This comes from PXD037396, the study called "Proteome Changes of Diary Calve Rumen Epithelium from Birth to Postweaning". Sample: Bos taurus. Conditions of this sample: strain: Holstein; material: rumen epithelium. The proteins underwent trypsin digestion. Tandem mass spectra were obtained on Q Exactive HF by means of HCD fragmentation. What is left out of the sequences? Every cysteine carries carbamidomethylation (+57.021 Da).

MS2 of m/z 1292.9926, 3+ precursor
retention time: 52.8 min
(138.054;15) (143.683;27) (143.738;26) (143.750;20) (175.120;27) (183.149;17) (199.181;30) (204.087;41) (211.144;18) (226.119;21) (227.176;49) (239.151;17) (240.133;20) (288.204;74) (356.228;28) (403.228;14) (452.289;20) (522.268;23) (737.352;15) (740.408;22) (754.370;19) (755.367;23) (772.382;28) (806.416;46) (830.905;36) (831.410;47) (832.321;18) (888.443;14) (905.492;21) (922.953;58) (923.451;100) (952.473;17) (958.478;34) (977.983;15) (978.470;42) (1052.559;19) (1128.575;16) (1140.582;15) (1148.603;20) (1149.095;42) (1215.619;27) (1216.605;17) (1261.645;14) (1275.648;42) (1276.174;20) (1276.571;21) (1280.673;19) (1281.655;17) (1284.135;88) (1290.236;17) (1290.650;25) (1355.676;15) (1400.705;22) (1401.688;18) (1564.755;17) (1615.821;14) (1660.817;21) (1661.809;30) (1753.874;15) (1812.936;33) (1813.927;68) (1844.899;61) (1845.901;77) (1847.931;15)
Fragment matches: 175.120 = y_1; 183.149 = internal-PL-28; 199.181 = a_2; 211.144 = internal-PL; 226.119 = internal-PQ; 227.176 = b_2; 288.204 = y_2; 403.228 = y_3; 452.289 = internal-QPLL; 740.408 = y_6; 831.410 = y_15(2+); 923.451 = y_17(2+); 958.478 = y_8; 978.470 = y_18-18(2+); 1128.575 = y_10; 1140.582 = y_21-17(2+); 1149.095 = y_21(2+); 1215.619 = y_11; 1261.645 = y_23(2+); 1280.673 = b_14-18; 1281.655 = b_14-17; 1355.676 = b_15; 1401.688 = y_13; 1564.755 = y_14; 1660.817 = b_18-17; 1661.809 = y_15; 1845.901 = y_17
Candidate: LLLEGQGESGGGSLGPQPLLQPSPYGQ(deam)SGISMSHLDLR - 30%; LLLEGQGESGGGSLGPQPLLQ(deam)PSPYGQSGISMSHLDLR - 30%; LLLEGQGESGGGSLGPQPLLQPSPYGQSGISMSHLDLR isolated at M+1 - 10%; LLLEGQGESGGGSLGPQ(deam)PLLQPSPYGQSGISMSHLDLR - 10%
Taxon: Bos taurus
Neutral mass: 3875.956 Da